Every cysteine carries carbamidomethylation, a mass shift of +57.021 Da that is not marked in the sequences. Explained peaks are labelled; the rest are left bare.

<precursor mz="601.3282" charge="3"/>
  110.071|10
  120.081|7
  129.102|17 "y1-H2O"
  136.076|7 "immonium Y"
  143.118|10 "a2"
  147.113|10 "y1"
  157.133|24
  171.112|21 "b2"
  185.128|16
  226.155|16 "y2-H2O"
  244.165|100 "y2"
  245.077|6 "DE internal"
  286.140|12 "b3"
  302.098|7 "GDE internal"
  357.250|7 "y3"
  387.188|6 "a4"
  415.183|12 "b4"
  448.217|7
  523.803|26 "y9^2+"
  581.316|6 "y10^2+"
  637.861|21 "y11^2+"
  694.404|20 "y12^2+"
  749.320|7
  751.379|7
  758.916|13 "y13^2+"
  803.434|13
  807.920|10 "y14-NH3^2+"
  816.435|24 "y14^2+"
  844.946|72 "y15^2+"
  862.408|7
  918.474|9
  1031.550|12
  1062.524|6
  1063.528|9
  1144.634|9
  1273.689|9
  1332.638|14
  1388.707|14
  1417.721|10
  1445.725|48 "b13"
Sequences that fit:
- LGDEILDYRDLAALPK, 99%
PTMs: none
Mass error: +0.3 ppm
Cleavages seen: 10 of 15
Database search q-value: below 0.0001
Source protein: Actin-binding LIM protein 2 (Ablim2, Q8BL65)
Taxon: Mus musculus
Measured neutral mass: 1800.963 Da
Probably mixed in: ALLSTLHTVLWDGESR/3 at m/z 599.99, with b2 185.13, y4 448.22, y6 749.32, y7 862.41, y9 1062.52

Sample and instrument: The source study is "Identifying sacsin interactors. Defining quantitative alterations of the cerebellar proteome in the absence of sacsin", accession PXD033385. Species in the dataset: Homo sapiens and Mus musculus. Sample details: strain: C57BL/6; material: cerebellum; genotype: wild type; extract: whole tissue lysate (8 M urea); method: Orbitrap Exploris 480. The protease here was trypsin. These are HCD spectra.